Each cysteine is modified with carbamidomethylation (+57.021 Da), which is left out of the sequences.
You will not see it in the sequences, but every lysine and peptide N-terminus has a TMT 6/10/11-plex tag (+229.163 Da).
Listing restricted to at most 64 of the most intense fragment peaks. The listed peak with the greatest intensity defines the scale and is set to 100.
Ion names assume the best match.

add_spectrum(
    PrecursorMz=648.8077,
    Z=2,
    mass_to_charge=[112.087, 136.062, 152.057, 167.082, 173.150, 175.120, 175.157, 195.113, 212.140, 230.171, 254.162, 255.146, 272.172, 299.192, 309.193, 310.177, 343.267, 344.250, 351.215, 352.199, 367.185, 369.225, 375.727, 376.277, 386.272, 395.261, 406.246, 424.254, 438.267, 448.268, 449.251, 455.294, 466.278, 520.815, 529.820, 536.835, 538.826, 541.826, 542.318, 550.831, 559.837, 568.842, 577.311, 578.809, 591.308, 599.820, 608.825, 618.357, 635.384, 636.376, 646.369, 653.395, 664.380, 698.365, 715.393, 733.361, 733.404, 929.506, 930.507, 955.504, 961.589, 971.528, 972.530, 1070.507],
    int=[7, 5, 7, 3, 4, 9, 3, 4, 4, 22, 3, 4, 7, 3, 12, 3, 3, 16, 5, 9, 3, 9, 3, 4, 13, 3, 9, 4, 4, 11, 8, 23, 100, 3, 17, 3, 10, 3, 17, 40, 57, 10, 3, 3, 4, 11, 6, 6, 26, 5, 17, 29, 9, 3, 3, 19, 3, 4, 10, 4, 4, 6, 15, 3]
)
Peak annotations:
  112.087 Imm-R-NH3
  175.120 y1
  230.171 cleaved tag
  254.162 y2-H2O
  255.146 y2-NH3
  272.172 y2
  351.215 y3-H2O
  352.199 y3-NH3
  367.185 b4-H3PO4^2
  369.225 y3
  386.272 b1
  448.268 y4-H2O
  449.251 y4-NH3
  466.278 y4
  599.820 prec-H3PO4^2
  733.361 b4-H3PO4
Possible identities:
  RT(+79.97)PS(+79.97)PPPR [high]
Mass error: +1.3 ppm
Backbone bonds with an ion: 5 of 7
Species: Mus musculus
Order not shown by the fragments: T2-S4

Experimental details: The biological source of the sample is Mus musculus. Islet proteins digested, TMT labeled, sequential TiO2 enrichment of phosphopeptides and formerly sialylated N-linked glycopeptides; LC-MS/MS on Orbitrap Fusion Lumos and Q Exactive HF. Recorded for this sample: strain: C57BL/6J; material: pancreatic islets.